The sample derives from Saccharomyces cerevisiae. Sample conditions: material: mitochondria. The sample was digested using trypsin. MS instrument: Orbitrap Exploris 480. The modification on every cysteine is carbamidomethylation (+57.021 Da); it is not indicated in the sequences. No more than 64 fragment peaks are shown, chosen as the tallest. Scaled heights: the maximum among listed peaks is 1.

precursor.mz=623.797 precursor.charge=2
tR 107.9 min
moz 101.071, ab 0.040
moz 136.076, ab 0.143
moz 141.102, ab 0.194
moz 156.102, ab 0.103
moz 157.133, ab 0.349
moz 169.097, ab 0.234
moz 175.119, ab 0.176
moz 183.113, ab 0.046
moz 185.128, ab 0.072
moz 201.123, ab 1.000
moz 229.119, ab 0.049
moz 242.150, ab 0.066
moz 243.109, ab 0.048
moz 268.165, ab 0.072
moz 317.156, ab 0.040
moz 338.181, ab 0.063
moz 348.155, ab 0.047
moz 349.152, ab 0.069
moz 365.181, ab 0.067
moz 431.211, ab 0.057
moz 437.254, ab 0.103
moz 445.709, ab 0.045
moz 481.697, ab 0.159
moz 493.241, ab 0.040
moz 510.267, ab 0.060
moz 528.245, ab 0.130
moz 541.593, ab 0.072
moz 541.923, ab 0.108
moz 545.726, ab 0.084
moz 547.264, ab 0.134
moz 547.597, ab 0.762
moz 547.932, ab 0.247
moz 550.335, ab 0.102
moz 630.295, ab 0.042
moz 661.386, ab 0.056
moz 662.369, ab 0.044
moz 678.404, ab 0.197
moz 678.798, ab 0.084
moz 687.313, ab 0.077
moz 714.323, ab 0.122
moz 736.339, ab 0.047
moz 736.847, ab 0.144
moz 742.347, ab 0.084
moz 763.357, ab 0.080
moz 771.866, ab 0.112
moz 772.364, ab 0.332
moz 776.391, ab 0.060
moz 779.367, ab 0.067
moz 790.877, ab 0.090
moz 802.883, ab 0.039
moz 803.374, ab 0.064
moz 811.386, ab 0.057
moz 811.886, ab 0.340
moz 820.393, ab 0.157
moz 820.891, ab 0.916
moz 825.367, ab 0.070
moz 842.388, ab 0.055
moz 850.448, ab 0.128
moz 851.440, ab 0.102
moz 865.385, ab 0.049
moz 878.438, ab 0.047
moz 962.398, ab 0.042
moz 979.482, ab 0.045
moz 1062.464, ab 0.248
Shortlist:
  AIGYQWYW(+31.99)K [medium, 75%]
Labelled peaks:
a2: 157.133
y7: 1062.464
imm. Y: 136.076
y3: 528.245
y4: 714.323
b2: 185.128
y4-NH3^2: 349.152
y2: 365.181
b3: 242.150
y5: 842.388
b7-NH3: 865.385
y2-NH3: 348.155
imm. Q: 101.071